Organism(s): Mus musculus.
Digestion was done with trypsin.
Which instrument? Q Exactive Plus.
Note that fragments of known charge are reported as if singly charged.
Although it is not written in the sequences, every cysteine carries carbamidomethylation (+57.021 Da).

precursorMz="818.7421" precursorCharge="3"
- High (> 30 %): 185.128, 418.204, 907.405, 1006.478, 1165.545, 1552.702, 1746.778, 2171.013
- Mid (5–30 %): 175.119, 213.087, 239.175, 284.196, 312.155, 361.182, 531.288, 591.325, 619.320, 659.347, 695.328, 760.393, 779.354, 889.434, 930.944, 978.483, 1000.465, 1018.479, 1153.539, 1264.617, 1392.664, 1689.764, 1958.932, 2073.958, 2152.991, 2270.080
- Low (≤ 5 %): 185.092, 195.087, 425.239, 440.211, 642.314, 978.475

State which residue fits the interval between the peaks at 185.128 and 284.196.
Gap 99.068: valine (V), residue mass 99.068.

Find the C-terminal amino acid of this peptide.
R (arginine).

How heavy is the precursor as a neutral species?
2453.204 Da, found by subtracting 1.00728 from the m/z and multiplying the difference by 3.

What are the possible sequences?
ALVPDVLGHCQVFEETQIGGER (confidence 0.99)

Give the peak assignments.
175.119 -> y1, 185.092 -> int. PD-CO, 185.128 -> b2, 195.087 -> int. GH, 213.087 -> int. PD, 284.196 -> b3, 312.155 -> int. VPD, 361.182 -> y3, 418.204 -> y4, 425.239 -> int. LVPD, 531.288 -> y5, 619.320 -> int. PDVLGH, 642.314 -> y6-NH3, 659.347 -> y6, 760.393 -> y7, 889.434 -> y8, 1000.465 -> y9-H2O, 1018.479 -> y9, 1165.545 -> y10, 1264.617 -> y11, 1392.664 -> y12, 1552.702 -> y13, 1689.764 -> y14, 1746.778 -> y15, 1958.932 -> y17, 2073.958 -> y18, 2152.991 -> y19-H2O, 2171.013 -> y19, 2270.080 -> y20